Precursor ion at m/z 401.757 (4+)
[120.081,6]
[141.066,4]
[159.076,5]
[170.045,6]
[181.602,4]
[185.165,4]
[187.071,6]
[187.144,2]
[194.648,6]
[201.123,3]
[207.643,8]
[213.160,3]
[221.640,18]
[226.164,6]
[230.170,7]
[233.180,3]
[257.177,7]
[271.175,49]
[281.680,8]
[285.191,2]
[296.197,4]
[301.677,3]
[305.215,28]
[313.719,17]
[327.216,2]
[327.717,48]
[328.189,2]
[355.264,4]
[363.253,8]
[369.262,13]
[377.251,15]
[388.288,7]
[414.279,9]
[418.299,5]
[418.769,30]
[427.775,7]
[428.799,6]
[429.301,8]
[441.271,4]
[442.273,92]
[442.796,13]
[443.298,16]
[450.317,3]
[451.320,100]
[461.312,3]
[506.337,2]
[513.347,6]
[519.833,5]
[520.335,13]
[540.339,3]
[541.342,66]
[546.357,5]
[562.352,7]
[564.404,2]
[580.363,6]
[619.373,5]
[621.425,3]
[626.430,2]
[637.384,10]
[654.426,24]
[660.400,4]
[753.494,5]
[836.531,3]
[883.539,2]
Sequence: (tmtpro)-HVLVTLGEK(tmtpro)
Confidence: 0.99
Modifications: a TMTpro tag on the N-terminus and a TMTpro tag on K9
Theoretical neutral mass: 1602.9954 Da
Matched intensity: 73%
Bond coverage: 8 of 8
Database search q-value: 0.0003
Taxon: Mus musculus
Neutral mass: 1602.999 Da
Stretches of unproven order: none
Ions assigned:
m/z 451.320: y1
m/z 442.273: b1
m/z 541.342: b2
m/z 271.175: b2^2+
m/z 327.717: b3^2+
m/z 418.769: b5-18^2+
m/z 305.215: whole tag
m/z 654.426: b3
m/z 221.640: b1^2+
m/z 377.251: b4^2+
m/z 637.384: y3
m/z 414.279: a1
m/z 281.680: y2-18^2+
m/z 562.352: y2-18
m/z 427.775: b5^2+
m/z 580.363: y2
m/z 226.164: y1^2+
m/z 187.071: int(GE)
m/z 513.347: a2
m/z 619.373: y3-18
m/z 159.076: int(GE-28)
m/z 753.494: b4
m/z 185.165: int(VL-28)
m/z 201.123: int(VT)
m/z 836.531: b5-18
m/z 213.160: int(VL)
m/z 626.430: a3

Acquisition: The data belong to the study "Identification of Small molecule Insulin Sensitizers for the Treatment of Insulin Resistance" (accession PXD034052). The sample was prepared from Mus musculus. The sample: multiplex: pooled TMTpro-16plex channels of mixed experimental conditions. The protein sample was treated with trypsin for digestion. Which instrument and fragmentation? Orbitrap Eclipse and HCD.